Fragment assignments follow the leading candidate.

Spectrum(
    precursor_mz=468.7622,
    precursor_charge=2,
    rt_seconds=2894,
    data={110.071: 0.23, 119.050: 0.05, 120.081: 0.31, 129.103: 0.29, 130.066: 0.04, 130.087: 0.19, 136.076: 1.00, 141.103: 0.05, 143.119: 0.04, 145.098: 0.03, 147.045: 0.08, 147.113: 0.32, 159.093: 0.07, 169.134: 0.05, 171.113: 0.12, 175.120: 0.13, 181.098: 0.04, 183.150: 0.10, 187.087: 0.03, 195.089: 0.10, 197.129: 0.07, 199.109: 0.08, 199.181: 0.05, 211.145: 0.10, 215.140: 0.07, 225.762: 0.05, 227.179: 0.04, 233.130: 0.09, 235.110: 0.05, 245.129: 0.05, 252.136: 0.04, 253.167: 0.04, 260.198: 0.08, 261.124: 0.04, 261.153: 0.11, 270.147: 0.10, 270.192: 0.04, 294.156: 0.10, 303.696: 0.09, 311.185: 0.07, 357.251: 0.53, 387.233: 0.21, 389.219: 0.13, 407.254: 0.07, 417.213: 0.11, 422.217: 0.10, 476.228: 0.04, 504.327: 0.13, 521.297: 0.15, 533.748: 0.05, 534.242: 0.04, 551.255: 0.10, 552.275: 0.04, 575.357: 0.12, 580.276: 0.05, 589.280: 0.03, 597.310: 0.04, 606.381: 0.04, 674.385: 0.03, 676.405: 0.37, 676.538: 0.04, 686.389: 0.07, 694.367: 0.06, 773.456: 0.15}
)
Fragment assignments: 147.113 -> y1 +K, 260.198 -> y2 +L, 357.251 -> y3 +P, 575.357 -> y5 +AF, 676.405 -> y6 +T, 773.456 -> y7 +P, 387.233 -> y7 2+, 261.124 -> b2 +YP, 580.276 -> b5 +TAF, 129.103 -> y1-H2O, 130.087 -> y1-NH3, 233.130 -> a2, 171.113 -> int. PT-CO, 181.098 -> int. PT-H2O, 183.150 -> int. PL-CO, 199.109 -> int. PT, 211.145 -> int. PL, 245.129 -> int. FP, 252.136 -> int. PTA-H2O, 270.147 -> int. PTA, 417.213 -> int. PTAF, 120.081 -> immonium F, 136.076 -> immonium Y
Best hit: YPTAFPLK (confident, 99%)
Modified residues: none
Theoretical neutral mass: 935.5117 Da
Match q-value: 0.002
Precursor neutral mass: 935.510 Da

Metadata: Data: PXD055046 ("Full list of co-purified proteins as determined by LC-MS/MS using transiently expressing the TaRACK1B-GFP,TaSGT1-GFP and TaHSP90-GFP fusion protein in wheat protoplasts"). The sample derives from Triticum aestivum. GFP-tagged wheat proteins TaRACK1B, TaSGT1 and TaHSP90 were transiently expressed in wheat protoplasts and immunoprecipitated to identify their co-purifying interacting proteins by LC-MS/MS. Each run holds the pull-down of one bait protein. Experimental condition: material: protoplasts; genotype: transient expression of TaSGT1-GFP; treatment: bait TaSGT1-GFP; time: 16 h after transfection; extract: immunoprecipitation eluate. Protease: trypsin. Spectra were acquired by HCD fragmentation.